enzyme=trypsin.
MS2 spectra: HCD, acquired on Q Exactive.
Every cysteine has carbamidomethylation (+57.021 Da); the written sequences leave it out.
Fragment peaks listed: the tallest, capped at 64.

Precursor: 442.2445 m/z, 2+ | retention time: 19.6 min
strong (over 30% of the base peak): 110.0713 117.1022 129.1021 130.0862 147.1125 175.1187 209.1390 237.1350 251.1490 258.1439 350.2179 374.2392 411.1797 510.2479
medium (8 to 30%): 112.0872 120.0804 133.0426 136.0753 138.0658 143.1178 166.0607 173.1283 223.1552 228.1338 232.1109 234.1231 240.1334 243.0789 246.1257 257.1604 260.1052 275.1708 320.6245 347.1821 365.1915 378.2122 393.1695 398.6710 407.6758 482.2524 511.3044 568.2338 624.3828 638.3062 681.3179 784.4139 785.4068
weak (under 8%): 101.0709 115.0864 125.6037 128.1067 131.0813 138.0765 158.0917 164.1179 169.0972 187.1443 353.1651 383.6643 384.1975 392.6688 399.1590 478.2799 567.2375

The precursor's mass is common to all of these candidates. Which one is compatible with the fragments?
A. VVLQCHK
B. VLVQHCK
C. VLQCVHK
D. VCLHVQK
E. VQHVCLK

VCLHVQK, labeled D. Matched fragment ions of the b and y series: 2 for A, 2 for B, 2 for C, 7 for D and 4 for E.

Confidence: almost certain
Fragment annotation: 147.1125 y1 | 275.1708 y2 | 374.2392 y3 | 624.3828 y5 | 784.4139 y6 | 260.1052 b2 | 510.2479 b4 | 129.1021 y1-18 | 130.0862 y1-17 | 257.1604 y2-18 | 258.1439 y2-17 | 384.1975 y6-17^2+ | 232.1109 a2 | 482.2524 a4 | 350.2179 LHV internal | 365.1915 HVQ internal | 411.1797 CLH internal | 478.2799 LHVQ internal | 101.0709 imm(Q) | 110.0713 imm(H) | 133.0426 imm(C(cam))